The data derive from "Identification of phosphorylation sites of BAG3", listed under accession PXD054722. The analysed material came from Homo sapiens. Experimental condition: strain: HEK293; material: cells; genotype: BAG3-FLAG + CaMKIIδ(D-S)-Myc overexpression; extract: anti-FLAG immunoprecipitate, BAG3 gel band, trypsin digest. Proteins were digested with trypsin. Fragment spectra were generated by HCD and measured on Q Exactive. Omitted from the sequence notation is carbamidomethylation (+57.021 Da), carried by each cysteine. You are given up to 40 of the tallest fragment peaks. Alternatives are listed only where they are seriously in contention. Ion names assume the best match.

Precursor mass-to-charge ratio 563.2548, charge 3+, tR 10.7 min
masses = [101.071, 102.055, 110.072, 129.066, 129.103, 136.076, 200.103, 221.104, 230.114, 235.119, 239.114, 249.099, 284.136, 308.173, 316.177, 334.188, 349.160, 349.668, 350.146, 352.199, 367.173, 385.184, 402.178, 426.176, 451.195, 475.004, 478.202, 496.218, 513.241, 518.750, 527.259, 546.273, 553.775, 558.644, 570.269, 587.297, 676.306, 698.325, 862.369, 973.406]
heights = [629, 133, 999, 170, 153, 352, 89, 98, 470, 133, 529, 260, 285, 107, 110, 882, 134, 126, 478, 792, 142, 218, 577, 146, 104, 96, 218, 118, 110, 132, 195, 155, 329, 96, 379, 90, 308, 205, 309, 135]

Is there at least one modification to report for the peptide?
No modification to report.

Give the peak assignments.
284.136 = y2, 385.184 = y3, 513.241 = y4, 676.306 = y5, 862.369 = y7, 239.114 = b2, 402.178 = b3, 570.269 = b5, 698.325 = b6, 349.668 = b6^2+, 129.066 = y1-H2O, 367.173 = y3-H2O, 496.218 = y4-NH3, 973.406 = y8-NH3, 221.104 = b2-H2O, 200.103 = internal AQ, 230.114 = internal QT, 101.071 = imm. Q, 102.055 = imm. E, 110.072 = imm. H, 136.076 = imm. Y

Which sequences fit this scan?
1) THYPAQQGEYQTHQ, probability 0.99

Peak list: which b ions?
b2, b3, b5 and b6.

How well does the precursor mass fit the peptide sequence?
Against the calculated m/z of 563.2535, the error is +2.3 ppm.

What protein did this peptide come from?
BAG family molecular chaperone regulator 3 (BAG3, O95817), residues 231 to 244.